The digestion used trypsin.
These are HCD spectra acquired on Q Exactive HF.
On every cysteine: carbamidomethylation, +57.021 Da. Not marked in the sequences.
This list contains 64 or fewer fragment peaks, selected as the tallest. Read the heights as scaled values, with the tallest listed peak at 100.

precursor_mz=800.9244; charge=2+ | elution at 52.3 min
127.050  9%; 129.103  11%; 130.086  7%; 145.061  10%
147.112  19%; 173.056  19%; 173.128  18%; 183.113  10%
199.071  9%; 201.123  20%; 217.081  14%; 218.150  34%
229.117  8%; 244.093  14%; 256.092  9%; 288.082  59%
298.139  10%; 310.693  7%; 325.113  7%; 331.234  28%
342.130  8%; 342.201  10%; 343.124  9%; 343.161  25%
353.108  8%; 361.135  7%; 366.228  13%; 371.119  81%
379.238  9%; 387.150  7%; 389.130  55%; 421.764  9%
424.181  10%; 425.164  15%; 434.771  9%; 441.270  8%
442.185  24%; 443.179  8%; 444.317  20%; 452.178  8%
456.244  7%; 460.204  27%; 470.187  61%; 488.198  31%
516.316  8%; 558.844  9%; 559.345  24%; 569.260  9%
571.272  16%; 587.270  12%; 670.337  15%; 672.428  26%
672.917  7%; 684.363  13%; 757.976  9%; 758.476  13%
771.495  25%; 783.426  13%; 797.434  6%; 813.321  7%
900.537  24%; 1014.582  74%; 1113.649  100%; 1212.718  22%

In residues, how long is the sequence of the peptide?
Length: 15 residues.

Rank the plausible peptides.
N(+0.98)GDTVVNEVLDIIAK
Match probability: 99%
Lower-ranked matches: none

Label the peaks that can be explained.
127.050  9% [none]; 129.103  11% [y1-H2O]; 130.086  7% [y1-NH3]; 145.061  10% [a2]
147.112  19% [y1]; 173.056  19% [b2]; 173.128  18% [none]; 183.113  10% [none]
199.071  9% [internal-DT-H2O]; 201.123  20% [y2-NH3]; 217.081  14% [internal-DT]; 218.150  34% [y2]
229.117  8% [internal-EV]; 244.093  14% [internal-NE]; 256.092  9% [none]; 288.082  59% [b3]
298.139  10% [none]; 310.693  7% [none]; 325.113  7% [none]; 331.234  28% [y3]
342.130  8% [none]; 342.201  10% [internal-EVL]; 343.124  9% [none]; 343.161  25% [internal-VNE]
353.108  8% [none]; 361.135  7% [a4]; 366.228  13% [none]; 371.119  81% [b4-H2O]
379.238  9% [none]; 387.150  7% [none]; 389.130  55% [b4]; 421.764  9% [none]
424.181  10% [none]; 425.164  15% [none]; 434.771  9% [none]; 441.270  8% [internal-VLDI]
442.185  24% [none]; 443.179  8% [none]; 444.317  20% [y4]; 452.178  8% [none]
456.244  7% [internal-NEVL]; 460.204  27% [a5]; 470.187  61% [b5-H2O]; 488.198  31% [b5]
516.316  8% [none]; 558.844  9% [none]; 559.345  24% [y5]; 569.260  9% [b6-H2O]
571.272  16% [none]; 587.270  12% [b6]; 670.337  15% [none]; 672.428  26% [y6]
672.917  7% [none]; 684.363  13% [none]; 757.976  9% [none]; 758.476  13% [none]
771.495  25% [y7]; 783.426  13% [none]; 797.434  6% [none]; 813.321  7% [b8-NH3]
900.537  24% [y8]; 1014.582  74% [y9]; 1113.649  100% [y10]; 1212.718  22% [y11]

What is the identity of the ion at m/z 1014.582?
That's y9 at m/z 1014.582, in other words the last 9 residues (NEVLDIIAK), charge 1+.